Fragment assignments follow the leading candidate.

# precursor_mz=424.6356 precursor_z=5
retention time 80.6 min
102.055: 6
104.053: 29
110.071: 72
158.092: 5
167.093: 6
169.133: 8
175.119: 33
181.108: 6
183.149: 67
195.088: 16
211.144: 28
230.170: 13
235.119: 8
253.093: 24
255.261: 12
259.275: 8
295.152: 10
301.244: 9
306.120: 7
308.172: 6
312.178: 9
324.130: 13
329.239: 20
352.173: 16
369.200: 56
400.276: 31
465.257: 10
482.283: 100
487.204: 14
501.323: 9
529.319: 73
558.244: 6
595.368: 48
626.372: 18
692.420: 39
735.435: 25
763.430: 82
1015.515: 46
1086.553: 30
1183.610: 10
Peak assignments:
  175.119 y1+ +R
  312.178 y2+ +H
  369.200 y3+ +G
  482.283 y4+ +I
  595.368 y5+ +I
  692.420 y6+ +P
  329.239 b1+ +[TMT6plex]-V
  400.276 b2+ +A
  529.319 b3+ +E
  626.372 b4+ +P
  763.430 b5+ +H
  1015.515 b7+ +HD
  1086.553 b8+ +A
  1183.610 b9+ +P
  158.092 y1-NH3+
  295.152 y2-NH3+
  352.173 y3-NH3+
  465.257 y4-NH3+
  301.244 a1+
  501.323 a3+
  735.435 a5+
  167.093 internal-GH-CO
  183.149 internal-PL-CO
  195.088 internal-GH
  211.144 internal-PL
  235.119 internal-PH
  253.093 internal-HD
  308.172 internal-IGH
  324.130 internal-HDA
  487.204 internal-PHHD
  558.244 internal-PHHDA
  102.055 imm E
  104.053 imm M
  110.071 imm H
  230.170 intact tag
Match: [TMT6plex]-VAEPHHDAPLMPIIGHR
ID confidence: 99%
Elemental formula: C92[13C]4H152N27[15N]O24S
Calculated monoisotopic mass: 2118.1360 Da
Matched intensity: 96%
Bonds covered: 14 of 16
Protein match: C1q domain-containing protein (MGAL_10B068460, A0A8B6BRR3)
Residues: 26-42
Protein's organism: Mytilus galloprovincialis
Order taken from the database: H6-D7, L10-M11

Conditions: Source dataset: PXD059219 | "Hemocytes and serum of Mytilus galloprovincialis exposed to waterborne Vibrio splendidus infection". Origin (species): Mytilus galloprovincialis. The peptides come from proteins digested with trypsin. Which instrument? LTQ Orbitrap Elite.